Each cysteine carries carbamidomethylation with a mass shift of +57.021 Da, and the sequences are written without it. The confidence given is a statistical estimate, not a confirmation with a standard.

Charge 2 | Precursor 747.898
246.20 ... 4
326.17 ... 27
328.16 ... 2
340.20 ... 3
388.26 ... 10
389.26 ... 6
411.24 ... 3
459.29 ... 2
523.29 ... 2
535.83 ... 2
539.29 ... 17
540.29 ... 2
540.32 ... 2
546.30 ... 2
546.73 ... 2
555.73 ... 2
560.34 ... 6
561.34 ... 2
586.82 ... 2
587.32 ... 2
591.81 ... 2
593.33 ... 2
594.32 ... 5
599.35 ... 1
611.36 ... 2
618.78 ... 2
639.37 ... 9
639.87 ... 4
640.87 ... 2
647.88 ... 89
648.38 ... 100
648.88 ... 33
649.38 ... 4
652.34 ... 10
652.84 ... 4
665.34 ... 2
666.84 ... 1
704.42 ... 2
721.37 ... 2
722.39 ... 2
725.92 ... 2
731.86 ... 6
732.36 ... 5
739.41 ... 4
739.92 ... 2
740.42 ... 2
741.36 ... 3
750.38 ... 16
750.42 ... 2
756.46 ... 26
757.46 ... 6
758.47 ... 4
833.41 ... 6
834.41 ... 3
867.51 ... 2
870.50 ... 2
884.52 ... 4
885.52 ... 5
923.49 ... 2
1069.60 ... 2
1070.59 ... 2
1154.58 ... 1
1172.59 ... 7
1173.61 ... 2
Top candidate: SLPQNAQPVTAPGSK (very strong)
PTMs: none
Molecular formula: C64H107N19O22
Explained intensity: 33%
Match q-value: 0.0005
Protein match: V-type proton ATPase subunit C (VMA5, P31412)
Species: Saccharomyces cerevisiae
Neutral mass: 1493.781 Da
Termini: one end was not made by the enzyme
Order not fixed by the main ion series: S1-L2, P3-Q4, P8-V9, P12-K15
Peak assignments: y4 388.26, y5 459.29, y6 560.34, y8 756.46, y9 884.52, y11 1069.60, y13^2 647.88, b5 540.32, b6 611.36, y9-NH3 867.51, b6-NH3 594.32, y6 M+1 561.34, y8 M+1 757.46, y11 M+1 1070.59

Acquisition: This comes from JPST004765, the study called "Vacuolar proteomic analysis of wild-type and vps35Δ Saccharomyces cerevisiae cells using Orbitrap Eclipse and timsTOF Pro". The sample under study is from Saccharomyces cerevisiae. Sample conditions: strain: BY4741; material: isolated vacuoles; genotype: vps35 deletion; time: stationary phase. Proteolytic enzyme: trypsin. The fragment scans are low resolution (about ±0.5 m/z).